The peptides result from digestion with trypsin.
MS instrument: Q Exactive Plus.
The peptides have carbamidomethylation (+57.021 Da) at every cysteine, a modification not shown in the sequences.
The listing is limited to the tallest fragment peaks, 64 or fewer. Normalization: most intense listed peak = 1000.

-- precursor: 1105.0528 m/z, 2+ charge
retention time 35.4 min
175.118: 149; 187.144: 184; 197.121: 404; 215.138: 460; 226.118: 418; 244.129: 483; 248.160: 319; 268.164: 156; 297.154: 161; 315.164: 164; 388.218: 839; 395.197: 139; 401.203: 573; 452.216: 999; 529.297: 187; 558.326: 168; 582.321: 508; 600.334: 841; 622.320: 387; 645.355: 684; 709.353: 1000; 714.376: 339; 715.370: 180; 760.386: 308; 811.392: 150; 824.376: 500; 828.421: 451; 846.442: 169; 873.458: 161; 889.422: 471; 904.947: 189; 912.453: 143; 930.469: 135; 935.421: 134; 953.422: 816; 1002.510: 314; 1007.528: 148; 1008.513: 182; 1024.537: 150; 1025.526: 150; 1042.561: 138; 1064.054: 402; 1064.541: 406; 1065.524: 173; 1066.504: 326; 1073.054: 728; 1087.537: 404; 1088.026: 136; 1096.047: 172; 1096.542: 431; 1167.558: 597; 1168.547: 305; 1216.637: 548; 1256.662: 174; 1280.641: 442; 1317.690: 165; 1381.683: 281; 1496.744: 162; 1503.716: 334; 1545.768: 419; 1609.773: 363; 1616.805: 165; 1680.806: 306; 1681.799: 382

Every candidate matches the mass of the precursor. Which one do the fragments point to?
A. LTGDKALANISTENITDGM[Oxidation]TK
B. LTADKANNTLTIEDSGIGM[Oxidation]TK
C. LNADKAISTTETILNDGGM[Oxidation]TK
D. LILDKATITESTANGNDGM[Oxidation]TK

Candidate B, LTADKANNTLTIEDSGIGM[Oxidation]TK. Matches (b and y ions) = 4 for A, 21 for B, 4 for C and 4 for D.

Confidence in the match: 99%
Peaks accounted for: 248.160 -> y(2) +TK, 395.197 -> y(3) +M[Oxidation], 452.216 -> y(4) +G, 622.320 -> y(6) +GI, 709.353 -> y(7) +S, 824.376 -> y(8) +D, 953.422 -> y(9) +E, 1066.504 -> y(10) +I, 1167.558 -> y(11) +T, 1280.641 -> y(12) +L, 1381.683 -> y(13) +T, 1609.773 -> y(15) +NN, 1680.806 -> y(16) +A, 904.947 -> y(17)^2 +K, 215.138 -> b(2) +LT, 401.203 -> b(4) +AD, 529.297 -> b(5) +K, 600.334 -> b(6) +A, 714.376 -> b(7) +N, 828.421 -> b(8) +N, 1042.561 -> b(10) +TL, 388.218 -> y(4)-CH4SO, 558.326 -> y(6)-CH4SO, 645.355 -> y(7)-CH4SO, 760.386 -> y(8)-CH4SO, 889.422 -> y(9)-CH4SO, 935.421 -> y(9)-H2O, 1002.510 -> y(10)-CH4SO, 1216.637 -> y(12)-CH4SO, 1317.690 -> y(13)-CH4SO, 1545.768 -> y(15)-CH4SO, 1616.805 -> y(16)-CH4SO, 268.164 -> b(3)-H2O, 582.321 -> b(6)-H2O, 811.392 -> b(8)-NH3, 1024.537 -> b(10)-H2O, 1025.526 -> b(10)-NH3, 187.144 -> a(2), 1073.054 -> precursor-CH4SO^2, 1096.047 -> precursor-H2O^2, 1096.542 -> precursor-NH3^2, 244.129 -> int DK, 315.164 -> int ADK, 1681.799 -> y(16) 13C